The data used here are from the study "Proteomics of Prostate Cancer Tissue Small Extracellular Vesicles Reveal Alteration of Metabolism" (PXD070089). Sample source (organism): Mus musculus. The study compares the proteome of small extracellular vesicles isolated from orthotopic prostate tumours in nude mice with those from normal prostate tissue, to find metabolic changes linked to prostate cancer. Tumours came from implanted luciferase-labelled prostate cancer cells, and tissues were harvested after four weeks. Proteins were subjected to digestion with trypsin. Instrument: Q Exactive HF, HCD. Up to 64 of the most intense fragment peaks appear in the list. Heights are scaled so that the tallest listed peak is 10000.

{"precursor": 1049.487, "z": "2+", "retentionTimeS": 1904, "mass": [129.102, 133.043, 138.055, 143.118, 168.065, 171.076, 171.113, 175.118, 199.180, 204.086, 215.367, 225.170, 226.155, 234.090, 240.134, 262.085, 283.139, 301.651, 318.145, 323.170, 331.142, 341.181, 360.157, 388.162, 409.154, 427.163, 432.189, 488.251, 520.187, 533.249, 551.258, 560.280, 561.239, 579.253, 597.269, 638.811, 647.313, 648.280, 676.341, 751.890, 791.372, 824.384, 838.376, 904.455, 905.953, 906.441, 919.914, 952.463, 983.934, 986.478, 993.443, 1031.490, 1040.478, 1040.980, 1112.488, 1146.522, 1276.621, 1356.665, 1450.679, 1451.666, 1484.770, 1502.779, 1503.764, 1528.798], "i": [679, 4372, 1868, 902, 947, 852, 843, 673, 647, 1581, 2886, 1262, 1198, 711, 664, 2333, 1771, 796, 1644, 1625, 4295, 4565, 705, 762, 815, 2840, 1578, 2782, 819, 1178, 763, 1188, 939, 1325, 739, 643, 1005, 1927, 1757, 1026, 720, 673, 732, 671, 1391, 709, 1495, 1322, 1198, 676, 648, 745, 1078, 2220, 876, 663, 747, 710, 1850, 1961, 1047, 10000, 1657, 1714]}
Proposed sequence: KPDFC(+57.02)PLQC(+57.02)PAHSHYQL
Certainty: 0.99
Other possibilities: -
Monoisotopic mass: 2096.9561 Da; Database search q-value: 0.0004; Neutral mass: 2096.959 Da
Fragment matches: 133.043 = imm(C(cam)); 226.155 = b2; 323.170 = b3-18; 341.181 = b3; 360.157 = int(PDF); 388.162 = int(SHY); 488.251 = b4; 520.187 = int(PDFC(+57.02)); 560.280 = y4; 647.313 = y5; 648.280 = b5; 838.376 = b14^2+; 919.914 = b15^2+; 952.463 = y8; 983.934 = b16^2+; 986.478 = b8; 1040.478 = p-18^2+; 1040.980 = p-17^2+; 1112.488 = y9; 1146.522 = b9; 1450.679 = y12; 1451.666 = b12